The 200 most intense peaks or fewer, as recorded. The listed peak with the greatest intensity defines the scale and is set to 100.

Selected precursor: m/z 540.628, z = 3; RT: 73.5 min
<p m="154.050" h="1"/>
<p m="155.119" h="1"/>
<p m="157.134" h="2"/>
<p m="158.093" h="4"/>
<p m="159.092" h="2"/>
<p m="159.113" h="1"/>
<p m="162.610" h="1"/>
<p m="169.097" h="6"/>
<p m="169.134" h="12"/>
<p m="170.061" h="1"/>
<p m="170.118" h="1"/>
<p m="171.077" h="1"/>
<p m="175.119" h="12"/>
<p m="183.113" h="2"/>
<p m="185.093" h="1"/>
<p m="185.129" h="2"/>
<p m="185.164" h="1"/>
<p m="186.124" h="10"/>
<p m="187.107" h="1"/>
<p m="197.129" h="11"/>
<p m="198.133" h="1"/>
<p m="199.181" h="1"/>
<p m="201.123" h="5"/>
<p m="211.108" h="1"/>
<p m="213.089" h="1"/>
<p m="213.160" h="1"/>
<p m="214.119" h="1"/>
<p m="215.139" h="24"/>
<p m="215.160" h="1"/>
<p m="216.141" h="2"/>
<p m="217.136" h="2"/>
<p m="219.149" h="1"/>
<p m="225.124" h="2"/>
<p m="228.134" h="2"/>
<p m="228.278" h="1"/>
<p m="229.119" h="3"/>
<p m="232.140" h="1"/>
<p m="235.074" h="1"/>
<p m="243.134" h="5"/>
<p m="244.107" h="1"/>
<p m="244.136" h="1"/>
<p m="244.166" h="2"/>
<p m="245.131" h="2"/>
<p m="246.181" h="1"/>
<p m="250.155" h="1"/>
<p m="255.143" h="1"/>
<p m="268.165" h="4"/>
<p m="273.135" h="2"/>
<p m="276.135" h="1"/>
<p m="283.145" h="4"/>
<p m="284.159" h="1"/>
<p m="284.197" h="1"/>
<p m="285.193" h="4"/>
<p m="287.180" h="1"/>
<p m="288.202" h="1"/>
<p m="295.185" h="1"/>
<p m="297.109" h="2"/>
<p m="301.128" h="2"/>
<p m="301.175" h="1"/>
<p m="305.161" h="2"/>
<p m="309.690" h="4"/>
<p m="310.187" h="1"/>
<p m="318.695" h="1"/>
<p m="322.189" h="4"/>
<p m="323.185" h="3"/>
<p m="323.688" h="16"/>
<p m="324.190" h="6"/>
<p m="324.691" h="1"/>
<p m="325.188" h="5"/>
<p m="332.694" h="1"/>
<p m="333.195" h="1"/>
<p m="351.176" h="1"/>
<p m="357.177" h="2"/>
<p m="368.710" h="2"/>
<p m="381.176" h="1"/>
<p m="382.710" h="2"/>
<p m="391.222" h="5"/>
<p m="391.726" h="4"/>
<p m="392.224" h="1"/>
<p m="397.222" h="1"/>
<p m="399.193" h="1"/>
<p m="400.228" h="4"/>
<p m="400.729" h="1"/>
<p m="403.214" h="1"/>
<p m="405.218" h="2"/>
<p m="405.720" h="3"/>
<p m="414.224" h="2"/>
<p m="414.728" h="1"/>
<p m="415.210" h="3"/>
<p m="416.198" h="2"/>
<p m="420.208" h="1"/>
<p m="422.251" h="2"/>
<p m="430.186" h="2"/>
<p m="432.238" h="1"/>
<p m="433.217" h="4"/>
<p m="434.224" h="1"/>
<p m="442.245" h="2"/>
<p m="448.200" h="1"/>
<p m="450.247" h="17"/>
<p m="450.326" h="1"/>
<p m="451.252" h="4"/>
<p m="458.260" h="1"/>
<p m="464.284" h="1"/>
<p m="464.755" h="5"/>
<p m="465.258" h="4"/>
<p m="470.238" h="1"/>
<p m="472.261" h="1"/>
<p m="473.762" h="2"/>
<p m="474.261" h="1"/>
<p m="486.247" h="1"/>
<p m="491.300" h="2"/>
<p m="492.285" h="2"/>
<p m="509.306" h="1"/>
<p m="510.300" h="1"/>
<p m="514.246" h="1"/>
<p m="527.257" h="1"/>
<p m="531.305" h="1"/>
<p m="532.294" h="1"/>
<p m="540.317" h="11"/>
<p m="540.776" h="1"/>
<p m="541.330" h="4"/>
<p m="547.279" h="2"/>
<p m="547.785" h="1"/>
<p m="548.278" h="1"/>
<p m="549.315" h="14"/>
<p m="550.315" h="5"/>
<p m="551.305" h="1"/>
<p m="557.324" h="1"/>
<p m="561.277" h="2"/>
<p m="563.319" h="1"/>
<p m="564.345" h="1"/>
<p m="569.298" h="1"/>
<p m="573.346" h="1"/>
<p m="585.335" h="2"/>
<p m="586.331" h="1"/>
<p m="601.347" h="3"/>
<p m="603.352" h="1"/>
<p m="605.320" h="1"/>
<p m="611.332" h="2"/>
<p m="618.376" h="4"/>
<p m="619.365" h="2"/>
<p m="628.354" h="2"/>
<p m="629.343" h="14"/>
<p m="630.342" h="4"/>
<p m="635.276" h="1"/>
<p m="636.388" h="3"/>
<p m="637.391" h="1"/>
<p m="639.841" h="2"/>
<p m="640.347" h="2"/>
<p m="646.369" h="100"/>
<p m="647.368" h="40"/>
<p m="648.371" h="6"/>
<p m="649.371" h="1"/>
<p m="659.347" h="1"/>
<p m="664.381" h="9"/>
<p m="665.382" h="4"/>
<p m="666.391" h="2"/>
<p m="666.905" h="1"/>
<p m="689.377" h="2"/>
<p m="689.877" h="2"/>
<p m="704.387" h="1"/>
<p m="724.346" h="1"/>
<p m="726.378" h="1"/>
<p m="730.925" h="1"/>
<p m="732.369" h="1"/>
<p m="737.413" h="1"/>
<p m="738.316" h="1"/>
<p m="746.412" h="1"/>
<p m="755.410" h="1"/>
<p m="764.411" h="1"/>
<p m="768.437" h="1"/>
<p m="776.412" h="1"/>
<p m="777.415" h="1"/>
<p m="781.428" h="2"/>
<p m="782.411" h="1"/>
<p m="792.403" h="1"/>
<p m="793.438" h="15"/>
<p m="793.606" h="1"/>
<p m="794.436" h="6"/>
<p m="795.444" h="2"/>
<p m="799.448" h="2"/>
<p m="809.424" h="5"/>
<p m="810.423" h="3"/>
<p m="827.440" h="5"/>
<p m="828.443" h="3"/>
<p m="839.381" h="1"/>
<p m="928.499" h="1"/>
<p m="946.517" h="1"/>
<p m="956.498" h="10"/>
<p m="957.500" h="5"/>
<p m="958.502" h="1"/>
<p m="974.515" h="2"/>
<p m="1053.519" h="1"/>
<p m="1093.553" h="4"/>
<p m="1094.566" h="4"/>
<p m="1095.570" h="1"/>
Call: EIVK[Carbamidomethyl]HYFPVQFR
ID confidence: 70%
Other contenders: another sequence or form (prob. 30%)
What each peak is: 646.369 [y_5]; 647.368 [y_5+i]; 215.139 [a_2]; 450.247 [y_3]; 323.688 [y_5(2+)]; 793.438 [y_6]; 629.343 [y_5-NH3]; 549.315 [y_4]; 169.134 [int(PV-CO)]; 175.119 [y_1]; 197.129 [int(PV)]; 956.498 [y_7]; 664.381 [b_5]; 648.371 [y_5+2i]; 794.436 [y_6+i]; 324.190 [y_5(2+)+i]; 957.500 [y_7+i]; 325.188 [int(PVQ)]; 809.424 [b_6-H2O]; 827.440 [b_6]; 550.315 [y_4+i]; 243.134 [b_2]; 630.342 [y_5-NH3+i]; 1093.553 [y_8]; 285.193 [int(VK[Carbamidomethyl])]; 665.382 [b_5+i]; 158.093 [y_1-NH3]; 322.189 [y_2]; 451.252 [y_3+i]; 433.217 [y_3-NH3]; 636.388 [a_5]; 810.423 [b_6-H2O+i]; 323.185 [int(K[Carbamidomethyl]H)]; 828.443 [b_6+i]; 405.218 [b_6-H2O(2+)]; 217.136 [int(FP-CO)]; 639.841 [y_9(2+)]; 799.448 [a_6]; 422.251 [int(VK[Carbamidomethyl]H)]; 547.279 [y_8(2+)]; 301.128 [int(HY)]; 640.347 [y_9(2+)+i]; 689.377 [y_10(2+)]; 974.515 [b_7]; 216.141 [a_2+i]; 305.161 [y_2-NH3]; 414.224 [b_6(2+)]; 225.124 [b_2-H2O]; 666.391 [b_5+2i]; 228.134 [int(VQ)]; 689.877 [y_10(2+)+i]; 245.131 [int(FP)]; 795.444 [y_6+2i]; 273.135 [int(HY-CO)]; 531.305 [y_4-H2O]; 432.238 [y_3-H2O]; 185.164 [int(IV-CO)]; 244.136 [b_2+i]; 547.785 [y_8(2+)+i]; 198.133 [int(PV)+i]; 776.412 [y_6-NH3]; 486.247 [int(K[Carbamidomethyl]HY)]; 414.728 [b_6(2+)+i]; 649.371 [y_5+3i]; 532.294 [y_4-NH3]; 509.306 [b_4-H2O]; 637.391 [a_5+i]; 332.694 [b_5(2+)]; 958.502 [y_7+2i]; 510.300 [b_4-NH3]; 397.222 [y_6(2+)]; 276.135 [int(QF)]; 777.415 [y_6-NH3+i]; 434.224 [y_3-NH3+i]; 324.691 [y_5(2+)+2i]; 213.160 [int(IV)]; 737.413 [y_11-NH3(2+)]; 448.200 [int(HYF)]; 470.238 [y_7-NH3(2+)]; 946.517 [a_7]

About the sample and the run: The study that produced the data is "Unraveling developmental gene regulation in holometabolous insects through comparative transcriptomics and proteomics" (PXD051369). The specimen is from Bombyx mori. Peptides were produced with trypsin as the protease. Setup: Orbitrap Exploris 480, HCD.